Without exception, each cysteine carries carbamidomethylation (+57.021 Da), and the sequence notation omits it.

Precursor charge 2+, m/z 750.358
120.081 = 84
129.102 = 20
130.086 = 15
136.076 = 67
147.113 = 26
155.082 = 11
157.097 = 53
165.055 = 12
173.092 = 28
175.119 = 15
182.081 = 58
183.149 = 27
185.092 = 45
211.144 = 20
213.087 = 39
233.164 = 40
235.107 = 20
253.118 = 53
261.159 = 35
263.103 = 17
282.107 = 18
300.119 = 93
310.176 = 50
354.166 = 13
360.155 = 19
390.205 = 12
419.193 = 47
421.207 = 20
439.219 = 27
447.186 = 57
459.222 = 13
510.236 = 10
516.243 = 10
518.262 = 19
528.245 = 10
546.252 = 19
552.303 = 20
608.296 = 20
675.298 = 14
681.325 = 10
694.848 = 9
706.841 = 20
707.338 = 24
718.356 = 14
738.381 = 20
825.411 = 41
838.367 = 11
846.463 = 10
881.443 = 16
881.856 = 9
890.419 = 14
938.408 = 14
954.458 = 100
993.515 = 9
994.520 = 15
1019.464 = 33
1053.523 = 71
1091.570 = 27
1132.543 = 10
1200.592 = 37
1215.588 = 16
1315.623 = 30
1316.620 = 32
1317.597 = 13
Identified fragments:
147.11 y1 +K
310.18 y2 +Y
439.22 y3 +E
552.30 y4 +I
738.38 y5 +W
825.41 y6 +S
954.46 y7 +E
1053.52 y8 +V
1200.59 y9 +F
1315.62 y10 +D
706.84 y11++ +P
185.09 b2 +SP
300.12 b3 +D
447.19 b4 +F
546.25 b5 +V
675.30 b6 +E
129.10 y1-H2O
130.09 y1-NH3
421.21 y3-H2O
518.26 y8-H2O++
282.11 b3-H2O
528.25 b5-H2O
157.10 a2
419.19 a4
213.09 int PD
235.11 int DF-CO
263.10 int DF
360.16 int PDF
459.22 int PDFV
516.24 int ESWI
120.08 immonium F
136.08 immonium Y
707.34 y11++ iso1
1316.62 y10 iso1
Proposed sequence: SPDFVESWIEYK, 0.99
Mods: none; Chemical formula: C71H98N14O22; Matched intensity: 67%; Backbone bonds with an ion: 11 of 11; Protein: Glutamine synthetase (glnA, P77961); Position in protein: 439-450; Organism: Synechocystis sp.; Observed mass: 1498.701 Da; Cleavage: one end was not made by the enzyme; Residues whose order the peaks leave open: none

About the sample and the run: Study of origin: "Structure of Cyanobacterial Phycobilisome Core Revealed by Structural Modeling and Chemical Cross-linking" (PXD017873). Origin (species): Synechocystis sp. PCC 6803 substr. GT-S. Peptides were generated by digestion with trypsin. Data were collected on Q Exactive HF.